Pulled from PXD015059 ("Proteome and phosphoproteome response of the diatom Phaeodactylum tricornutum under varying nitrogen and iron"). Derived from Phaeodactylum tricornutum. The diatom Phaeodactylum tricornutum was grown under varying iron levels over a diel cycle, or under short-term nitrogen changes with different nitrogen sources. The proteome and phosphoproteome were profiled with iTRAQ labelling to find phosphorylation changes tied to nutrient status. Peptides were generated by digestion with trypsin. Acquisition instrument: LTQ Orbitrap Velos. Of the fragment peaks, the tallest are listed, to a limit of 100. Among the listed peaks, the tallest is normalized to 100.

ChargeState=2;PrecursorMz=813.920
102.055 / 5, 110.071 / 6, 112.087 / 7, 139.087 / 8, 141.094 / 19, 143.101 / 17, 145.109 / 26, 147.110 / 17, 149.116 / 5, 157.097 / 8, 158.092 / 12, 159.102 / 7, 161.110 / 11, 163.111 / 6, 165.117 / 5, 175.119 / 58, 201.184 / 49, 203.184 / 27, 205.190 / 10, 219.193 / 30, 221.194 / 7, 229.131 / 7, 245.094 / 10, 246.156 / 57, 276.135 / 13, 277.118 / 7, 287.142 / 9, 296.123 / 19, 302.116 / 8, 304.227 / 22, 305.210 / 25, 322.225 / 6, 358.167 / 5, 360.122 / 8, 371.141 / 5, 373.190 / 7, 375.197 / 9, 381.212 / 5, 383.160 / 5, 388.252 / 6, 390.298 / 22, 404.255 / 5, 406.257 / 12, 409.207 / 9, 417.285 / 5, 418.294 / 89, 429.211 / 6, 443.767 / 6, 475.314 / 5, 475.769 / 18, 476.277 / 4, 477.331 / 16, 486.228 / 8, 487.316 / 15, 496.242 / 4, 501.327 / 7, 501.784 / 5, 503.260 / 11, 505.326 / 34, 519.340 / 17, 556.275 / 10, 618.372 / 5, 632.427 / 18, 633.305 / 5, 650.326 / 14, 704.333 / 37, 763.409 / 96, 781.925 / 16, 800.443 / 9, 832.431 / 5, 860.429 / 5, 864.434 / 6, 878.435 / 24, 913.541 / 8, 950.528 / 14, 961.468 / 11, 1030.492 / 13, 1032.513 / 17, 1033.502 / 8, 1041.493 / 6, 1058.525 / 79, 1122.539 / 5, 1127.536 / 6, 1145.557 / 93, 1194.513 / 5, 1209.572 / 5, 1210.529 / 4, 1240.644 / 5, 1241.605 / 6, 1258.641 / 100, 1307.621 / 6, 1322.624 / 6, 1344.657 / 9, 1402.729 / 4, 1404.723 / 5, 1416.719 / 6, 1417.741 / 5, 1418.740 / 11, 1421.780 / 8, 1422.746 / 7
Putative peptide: (itraq8)-LSPM(ox)DLFQEAR (99%)
Chemical formula: C64[13C]7H115N18[15N]O22S
Bonds covered: 9 of 10
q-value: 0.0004
Protein's organism: Phaeodactylum tricornutum
Neutral mass: 1625.825 Da
Stretches of unproven order: P3-M4
Fragment matches: E immonium = 102.06, R-NH3 immonium = 112.09, y1-NH3 = 158.09, y1 = 175.12, y2-NH3 = 229.13, y2 = 246.16, tag ion = 305.21, y3-NH3 = 358.17, int. PM(ox)D = 360.12, y3 = 375.20, a1 = 390.30, b1 = 418.29, a2 = 477.33, y4-NH3 = 486.23, b2-H2O = 487.32, y4 = 503.26, b2 = 505.33, y5-NH3 = 633.31, y5 = 650.33, y6 = 763.41, precursor-CH4SO++ = 781.93, b5-CH4SO = 800.44, y7-H2O = 860.43, b5 = 864.43, y7 = 878.44, y8-CH4SO = 961.47, y9-CH4SO = 1058.53, y9 = 1122.54, y10-CH4SO = 1145.56, y10 = 1209.57